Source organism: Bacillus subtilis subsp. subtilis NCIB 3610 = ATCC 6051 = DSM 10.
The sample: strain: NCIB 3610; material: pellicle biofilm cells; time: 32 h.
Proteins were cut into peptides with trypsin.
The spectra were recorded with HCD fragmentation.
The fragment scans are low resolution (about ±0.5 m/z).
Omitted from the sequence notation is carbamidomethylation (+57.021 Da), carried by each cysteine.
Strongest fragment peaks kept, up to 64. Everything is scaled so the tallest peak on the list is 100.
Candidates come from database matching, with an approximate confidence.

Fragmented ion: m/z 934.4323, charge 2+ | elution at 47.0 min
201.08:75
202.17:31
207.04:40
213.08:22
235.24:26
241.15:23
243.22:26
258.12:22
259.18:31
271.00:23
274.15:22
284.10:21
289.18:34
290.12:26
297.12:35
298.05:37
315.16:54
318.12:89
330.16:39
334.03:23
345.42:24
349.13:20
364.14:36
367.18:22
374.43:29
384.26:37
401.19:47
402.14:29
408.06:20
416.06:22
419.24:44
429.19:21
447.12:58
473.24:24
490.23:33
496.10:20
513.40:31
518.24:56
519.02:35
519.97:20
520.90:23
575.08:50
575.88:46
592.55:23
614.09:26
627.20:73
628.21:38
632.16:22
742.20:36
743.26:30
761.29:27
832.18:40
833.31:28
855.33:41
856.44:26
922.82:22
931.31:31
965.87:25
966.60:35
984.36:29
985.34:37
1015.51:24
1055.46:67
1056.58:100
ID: FSGGSLTYAELDMYASR
Probability correct: 99%
Elemental formula: C82H122N20O28S; Calculated mass: 1866.8458 Da; Cleavages seen: 8 of 16; Observed mass: 1866.850 Da
Labelled peaks: 207.04 is a2, 235.24 is b2, 274.15 is b3-H2O, 349.13 is b4, 408.06 is a5, 496.10 is y4, 627.20 is y5, 628.21 is y5 iso1, 632.16 is b7-H2O, 742.20 is y6, 855.33 is y7, 856.44 is y7 iso1, 984.36 is y8, 1055.46 is y9